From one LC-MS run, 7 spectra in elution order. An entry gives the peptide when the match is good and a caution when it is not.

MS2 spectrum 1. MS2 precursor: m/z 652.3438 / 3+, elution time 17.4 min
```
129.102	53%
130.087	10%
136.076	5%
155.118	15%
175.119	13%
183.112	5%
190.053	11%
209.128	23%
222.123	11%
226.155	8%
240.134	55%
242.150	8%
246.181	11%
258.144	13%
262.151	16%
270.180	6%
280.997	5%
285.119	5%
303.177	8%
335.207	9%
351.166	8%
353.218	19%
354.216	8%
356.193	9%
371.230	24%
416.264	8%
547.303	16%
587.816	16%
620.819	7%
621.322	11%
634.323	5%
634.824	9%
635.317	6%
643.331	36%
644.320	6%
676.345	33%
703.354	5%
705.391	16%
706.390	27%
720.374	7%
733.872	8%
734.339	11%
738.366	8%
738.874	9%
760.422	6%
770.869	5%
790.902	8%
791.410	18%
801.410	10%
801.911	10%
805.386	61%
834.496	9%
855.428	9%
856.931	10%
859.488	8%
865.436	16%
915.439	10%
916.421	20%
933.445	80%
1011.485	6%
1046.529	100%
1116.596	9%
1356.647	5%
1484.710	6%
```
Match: (+26.02)-AKQTLENERGELANEVK (35%); or other (65%)
Peaks accounted for: [(129.10, "y1-H2O"), (209.13, "b2-NH3"), (865.44, "y15++"), (246.18, "y2"), (621.32, "y11-H2O++ iso1"), (801.91, "y14++ iso1"), (856.93, "y15-NH3++"), (801.41, "y14++"), (130.09, "y1-NH3"), (855.43, "b15++"), (733.87, "b13++"), (226.16, "b2"), (790.90, "b14++"), (354.22, "b3"), (620.82, "y11-H2O++")]

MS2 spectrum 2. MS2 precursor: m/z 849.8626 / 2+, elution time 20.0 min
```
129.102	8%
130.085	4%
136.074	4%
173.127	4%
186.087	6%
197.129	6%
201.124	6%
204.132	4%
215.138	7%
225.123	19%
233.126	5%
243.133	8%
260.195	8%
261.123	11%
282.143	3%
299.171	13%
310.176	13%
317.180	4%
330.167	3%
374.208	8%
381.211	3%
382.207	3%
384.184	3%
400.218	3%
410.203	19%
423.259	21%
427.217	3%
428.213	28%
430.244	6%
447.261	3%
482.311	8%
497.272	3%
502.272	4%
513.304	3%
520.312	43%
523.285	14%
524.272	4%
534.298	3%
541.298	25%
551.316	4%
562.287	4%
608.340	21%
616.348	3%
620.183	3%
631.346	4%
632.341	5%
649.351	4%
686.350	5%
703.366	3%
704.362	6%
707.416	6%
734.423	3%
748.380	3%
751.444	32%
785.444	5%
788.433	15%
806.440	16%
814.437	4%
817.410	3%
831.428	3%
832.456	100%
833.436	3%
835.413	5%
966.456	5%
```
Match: (+42.01)-ADM(+15.99)EDLMSSKDDVGK (35%); or other (65%)
Peaks accounted for: [(129.10, "y1-H2O"), (966.46, "y9"), (835.41, "y8"), (130.09, "y1-NH3"), (204.13, "y2"), (748.38, "y7"), (620.18, "b5"), (400.22, "y4-H2O")]

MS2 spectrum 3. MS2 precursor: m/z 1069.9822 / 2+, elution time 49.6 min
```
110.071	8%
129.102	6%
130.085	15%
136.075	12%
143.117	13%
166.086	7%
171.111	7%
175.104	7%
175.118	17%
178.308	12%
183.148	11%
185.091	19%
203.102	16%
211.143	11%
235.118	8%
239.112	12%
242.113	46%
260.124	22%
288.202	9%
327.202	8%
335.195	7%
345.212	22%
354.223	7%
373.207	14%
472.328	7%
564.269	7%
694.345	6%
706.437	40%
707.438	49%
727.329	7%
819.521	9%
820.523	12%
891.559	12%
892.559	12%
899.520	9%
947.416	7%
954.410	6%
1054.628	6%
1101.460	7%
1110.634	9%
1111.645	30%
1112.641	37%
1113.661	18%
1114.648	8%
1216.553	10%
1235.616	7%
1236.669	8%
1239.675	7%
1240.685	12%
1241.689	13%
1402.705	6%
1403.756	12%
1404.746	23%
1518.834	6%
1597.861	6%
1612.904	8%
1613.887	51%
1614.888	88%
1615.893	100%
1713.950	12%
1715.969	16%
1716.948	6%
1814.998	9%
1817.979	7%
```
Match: LGAGQFGEVWM(+15.99)GYYNN(+0.98)STK (30%); or LGAGQFGEVWM(+15.99)GYYN(+0.98)NSTK (20%); or other (50%)
The fragments leave the site open.
Peaks accounted for for the leading candidate: [(130.09, "y1-NH3"), (143.12, "a2"), (136.08, "imm(Y)"), (564.27, "y5"), (947.42, "y8"), (727.33, "y6"), (171.11, "b2"), (335.20, "y3"), (129.10, "y1-H2O")]

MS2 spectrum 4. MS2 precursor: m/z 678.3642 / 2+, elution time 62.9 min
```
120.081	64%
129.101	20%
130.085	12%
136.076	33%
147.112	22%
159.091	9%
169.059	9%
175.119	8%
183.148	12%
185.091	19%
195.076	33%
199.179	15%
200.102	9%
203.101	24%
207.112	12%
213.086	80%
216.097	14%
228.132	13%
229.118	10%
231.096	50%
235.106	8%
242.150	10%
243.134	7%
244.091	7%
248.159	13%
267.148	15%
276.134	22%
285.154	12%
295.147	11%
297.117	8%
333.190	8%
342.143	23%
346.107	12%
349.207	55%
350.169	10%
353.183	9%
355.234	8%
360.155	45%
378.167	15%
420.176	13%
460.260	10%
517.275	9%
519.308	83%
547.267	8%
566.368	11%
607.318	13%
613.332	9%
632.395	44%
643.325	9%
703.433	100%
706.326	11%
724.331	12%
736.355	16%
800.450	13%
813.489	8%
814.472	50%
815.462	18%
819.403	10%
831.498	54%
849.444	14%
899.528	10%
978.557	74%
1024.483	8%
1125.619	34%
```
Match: (+42.01)-TSFFQALGITTK (80%); or other (20%)
Peaks accounted for: [(703.43, "y7"), (519.31, "y5"), (213.09, "b2-H2O"), (978.56, "y9"), (120.08, "imm(F)"), (349.21, "y3"), (831.50, "y8"), (814.47, "y8-NH3"), (231.10, "b2"), (360.16, "b3-H2O"), (632.40, "y6"), (1125.62, "y10"), (203.10, "a2"), (276.13, "int FQ"), (147.11, "y1"), (129.10, "y1-H2O"), (378.17, "b3"), (248.16, "y2"), (207.11, "int SF-CO"), (724.33, "b6"), (130.09, "y1-NH3"), (706.33, "b6-H2O"), (242.15, "int ALG"), (819.40, "b7-H2O"), (350.17, "a3"), (200.10, "int QA"), (813.49, "y8-H2O"), (235.11, "int SF"), (355.23, "int ALGI")]

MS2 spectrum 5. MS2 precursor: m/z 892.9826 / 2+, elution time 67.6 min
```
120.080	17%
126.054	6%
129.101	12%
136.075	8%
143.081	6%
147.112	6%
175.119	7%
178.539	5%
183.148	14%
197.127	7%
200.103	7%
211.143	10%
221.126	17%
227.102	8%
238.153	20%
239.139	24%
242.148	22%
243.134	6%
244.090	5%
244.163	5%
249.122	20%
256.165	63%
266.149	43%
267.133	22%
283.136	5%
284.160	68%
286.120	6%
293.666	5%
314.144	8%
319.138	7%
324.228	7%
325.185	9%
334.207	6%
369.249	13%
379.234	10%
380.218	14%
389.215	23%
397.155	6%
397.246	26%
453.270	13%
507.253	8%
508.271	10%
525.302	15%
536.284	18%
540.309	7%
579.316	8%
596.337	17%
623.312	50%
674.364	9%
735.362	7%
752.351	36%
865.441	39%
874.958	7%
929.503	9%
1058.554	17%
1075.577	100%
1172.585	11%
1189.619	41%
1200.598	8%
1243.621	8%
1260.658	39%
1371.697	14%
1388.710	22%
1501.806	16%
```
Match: none found

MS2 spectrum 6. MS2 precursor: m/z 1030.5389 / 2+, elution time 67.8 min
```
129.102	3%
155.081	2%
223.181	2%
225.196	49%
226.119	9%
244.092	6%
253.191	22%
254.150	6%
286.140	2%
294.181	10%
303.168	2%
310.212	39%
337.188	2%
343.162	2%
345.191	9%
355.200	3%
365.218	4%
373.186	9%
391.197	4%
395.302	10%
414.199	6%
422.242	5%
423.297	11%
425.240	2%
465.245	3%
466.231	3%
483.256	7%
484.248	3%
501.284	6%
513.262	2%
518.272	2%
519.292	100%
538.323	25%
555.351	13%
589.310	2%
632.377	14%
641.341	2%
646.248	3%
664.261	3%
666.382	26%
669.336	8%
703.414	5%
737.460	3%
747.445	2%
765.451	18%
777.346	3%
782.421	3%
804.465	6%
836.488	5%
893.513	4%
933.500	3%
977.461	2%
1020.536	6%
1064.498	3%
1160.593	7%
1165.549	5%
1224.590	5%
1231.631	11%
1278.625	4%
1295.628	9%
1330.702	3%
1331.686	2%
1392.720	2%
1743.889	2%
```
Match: (+26.02)-IIGLDQVAGM(+15.99)SETALPGAFK (90%)
Bonds covered: 17 of 19
Protein: Myosin-9 (Myh9, Q8VDD5)
Protein positions: 618-637
Protein's organism: Mus musculus
Peaks accounted for: [(519.29, "y5"), (225.20, "a2"), (310.21, "b3"), (666.38, "b6"), (538.32, "b5"), (253.19, "b2"), (765.45, "b7"), (632.38, "y6"), (1231.63, "y13-CH4SO"), (423.30, "b4"), (395.30, "a4"), (294.18, "y2"), (226.12, "int PGA"), (373.19, "int PGAF"), (1295.63, "y13"), (1160.59, "y12-CH4SO"), (1020.54, "y10"), (414.20, "int GLDQ"), (804.47, "y8"), (244.09, "int DQ"), (422.24, "y4"), (703.41, "y7"), (1224.59, "y12"), (836.49, "b8"), (893.51, "b9"), (365.22, "y3"), (1330.70, "y14-CH4SO"), (737.46, "a7"), (129.10, "y1-H2O"), (933.50, "y9"), (747.45, "b7-H2O"), (286.14, "int GLD"), (343.16, "int DQV"), (155.08, "int PG"), (1743.89, "y18-CH4SO")]

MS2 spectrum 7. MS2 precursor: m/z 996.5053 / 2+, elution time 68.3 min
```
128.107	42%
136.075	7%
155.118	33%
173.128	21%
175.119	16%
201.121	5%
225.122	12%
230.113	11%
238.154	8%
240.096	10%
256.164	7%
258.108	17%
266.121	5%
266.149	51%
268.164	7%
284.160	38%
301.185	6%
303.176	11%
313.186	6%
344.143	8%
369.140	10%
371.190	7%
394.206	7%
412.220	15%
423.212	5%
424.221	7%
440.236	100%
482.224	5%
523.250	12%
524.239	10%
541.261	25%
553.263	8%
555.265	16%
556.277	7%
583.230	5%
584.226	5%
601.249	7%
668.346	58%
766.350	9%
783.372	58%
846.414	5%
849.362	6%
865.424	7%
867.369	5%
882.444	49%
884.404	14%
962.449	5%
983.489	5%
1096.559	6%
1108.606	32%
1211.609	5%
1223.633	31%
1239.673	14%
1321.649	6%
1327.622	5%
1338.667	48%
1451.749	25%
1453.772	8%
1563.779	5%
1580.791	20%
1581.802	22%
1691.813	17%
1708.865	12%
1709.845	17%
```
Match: (+42.01)-LQQELDDLLVDLDHQR (55%); or other (45%)
Peaks accounted for: [(440.24, "y3"), (783.37, "y6"), (668.35, "y5"), (266.15, "b2-H2O"), (882.44, "y7"), (1338.67, "y11"), (128.11, "a1"), (284.16, "b2"), (1108.61, "y9"), (1223.63, "y10"), (1451.75, "y12"), (541.26, "b4"), (1581.80, "y13 iso1"), (1580.79, "y13"), (258.11, "int QE"), (1691.81, "y14-NH3"), (555.27, "y4"), (175.12, "y1"), (412.22, "b3"), (884.40, "b7"), (1708.87, "y14"), (523.25, "b4-H2O"), (230.11, "int QE-CO"), (303.18, "y2"), (240.10, "int QE-H2O"), (524.24, "b4-NH3"), (766.35, "y6-NH3"), (344.14, "int LDD"), (394.21, "b3-H2O"), (256.16, "a2"), (865.42, "y7-NH3"), (371.19, "int QEL"), (1321.65, "y11-NH3"), (1563.78, "y13-NH3"), (846.41, "y14-NH3++"), (867.37, "b7-NH3"), (423.21, "y3-NH3")]

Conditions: Source species: Mus musculus. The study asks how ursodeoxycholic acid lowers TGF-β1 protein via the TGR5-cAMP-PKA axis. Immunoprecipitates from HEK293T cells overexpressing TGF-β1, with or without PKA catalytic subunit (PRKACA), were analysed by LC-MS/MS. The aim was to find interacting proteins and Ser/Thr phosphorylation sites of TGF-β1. Cleavage enzyme: trypsin. Instrument: Orbitrap Fusion Lumos (fragmentation by HCD).